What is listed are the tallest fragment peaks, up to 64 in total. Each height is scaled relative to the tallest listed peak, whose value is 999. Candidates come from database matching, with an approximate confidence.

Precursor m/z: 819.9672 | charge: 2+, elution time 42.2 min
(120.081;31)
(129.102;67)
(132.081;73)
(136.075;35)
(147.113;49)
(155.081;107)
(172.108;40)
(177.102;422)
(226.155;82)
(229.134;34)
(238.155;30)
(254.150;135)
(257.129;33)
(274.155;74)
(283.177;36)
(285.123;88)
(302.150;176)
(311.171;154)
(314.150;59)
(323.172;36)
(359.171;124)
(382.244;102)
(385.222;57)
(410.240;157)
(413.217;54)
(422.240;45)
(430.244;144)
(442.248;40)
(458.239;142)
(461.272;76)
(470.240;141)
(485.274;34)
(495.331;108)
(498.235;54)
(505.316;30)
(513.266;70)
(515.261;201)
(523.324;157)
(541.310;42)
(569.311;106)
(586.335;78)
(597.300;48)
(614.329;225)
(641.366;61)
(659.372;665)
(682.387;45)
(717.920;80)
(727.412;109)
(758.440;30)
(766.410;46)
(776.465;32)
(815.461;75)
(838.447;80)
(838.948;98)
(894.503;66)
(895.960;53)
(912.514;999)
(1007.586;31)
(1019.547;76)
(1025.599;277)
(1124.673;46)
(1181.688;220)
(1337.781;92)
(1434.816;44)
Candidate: [Carbamidomethyl]-FPGVGVLPGVPTGTGVK
Estimated confidence: 0.80
Lower-ranked matches: another sequence or form (0.20)
Precursor neutral mass: 1637.920 Da
Peaks accounted for: 120.081 is Imm-F, 129.102 is y1-H2O, 147.113 is y1, 155.081 is int. PG, 177.102 is a1, 254.150 is int. PGV, 274.155 is a2, 302.150 is b2, 311.171 is int. PGVG, 359.171 is b3, 410.240 is int. PGVGV, 430.244 is a4, 458.239 is b4, 461.272 is y5, 513.266 is int. PTGTGV, 515.261 is b5, 523.324 is int. PGVGVL, 586.335 is a6, 614.329 is b6, 641.366 is y7-H2O, 659.372 is y7, 717.920 is y16^2, 727.412 is b7, 758.440 is y8, 815.461 is y9, 894.503 is y10-H2O, 912.514 is y10, 1007.586 is y11-H2O, 1025.599 is y11, 1124.673 is y12, 1181.688 is y13, 1337.781 is y15

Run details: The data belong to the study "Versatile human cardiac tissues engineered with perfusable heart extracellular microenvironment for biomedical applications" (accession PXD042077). The sample was sourced from Sus scrofa domesticus. The sample: material: decellularized heart extracellular matrix hydrogel. The protease used was trypsin. MS2 spectra: HCD, acquired on Q Exactive HF.